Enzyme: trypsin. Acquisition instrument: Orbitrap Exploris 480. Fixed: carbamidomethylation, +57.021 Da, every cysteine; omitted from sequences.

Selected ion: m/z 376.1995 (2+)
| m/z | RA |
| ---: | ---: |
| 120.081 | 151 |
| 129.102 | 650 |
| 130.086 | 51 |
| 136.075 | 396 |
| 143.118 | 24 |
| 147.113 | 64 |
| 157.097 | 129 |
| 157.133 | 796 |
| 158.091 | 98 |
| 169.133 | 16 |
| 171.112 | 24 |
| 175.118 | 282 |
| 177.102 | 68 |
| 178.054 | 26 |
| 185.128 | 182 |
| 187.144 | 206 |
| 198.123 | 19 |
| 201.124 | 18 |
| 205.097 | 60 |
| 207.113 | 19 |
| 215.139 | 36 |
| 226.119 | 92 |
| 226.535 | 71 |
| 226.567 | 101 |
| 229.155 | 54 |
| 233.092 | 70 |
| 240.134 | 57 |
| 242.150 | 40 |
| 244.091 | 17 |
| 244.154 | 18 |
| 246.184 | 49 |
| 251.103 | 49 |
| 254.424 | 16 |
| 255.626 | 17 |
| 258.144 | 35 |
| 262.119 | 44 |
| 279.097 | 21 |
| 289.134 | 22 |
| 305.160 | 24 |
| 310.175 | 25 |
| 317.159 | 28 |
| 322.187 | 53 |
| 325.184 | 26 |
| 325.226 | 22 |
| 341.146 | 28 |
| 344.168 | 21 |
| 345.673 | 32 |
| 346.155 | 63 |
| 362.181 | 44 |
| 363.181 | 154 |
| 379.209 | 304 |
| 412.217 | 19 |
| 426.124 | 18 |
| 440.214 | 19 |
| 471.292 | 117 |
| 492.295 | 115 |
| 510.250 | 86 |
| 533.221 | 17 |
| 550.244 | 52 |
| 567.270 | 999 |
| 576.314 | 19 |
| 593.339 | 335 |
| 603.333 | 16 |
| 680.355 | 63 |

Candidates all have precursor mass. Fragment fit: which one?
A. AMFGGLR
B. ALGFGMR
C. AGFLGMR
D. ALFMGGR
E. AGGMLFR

The answer is B, ALGFGMR.

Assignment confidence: confident, 98%
Explained peaks:
120.08  imm. F
143.12  internal LG-CO
157.13  a2
158.09  y1-NH3
171.11  internal LG
175.12  y1
177.10  internal GF-CO
185.13  b2
205.10  internal GF
242.15  b3
255.63  y4²⁺
262.12  internal GFG
289.13  y2-NH3
346.16  y3-NH3
363.18  y3
510.25  y4
550.24  y5-NH3
567.27  y5
680.36  y6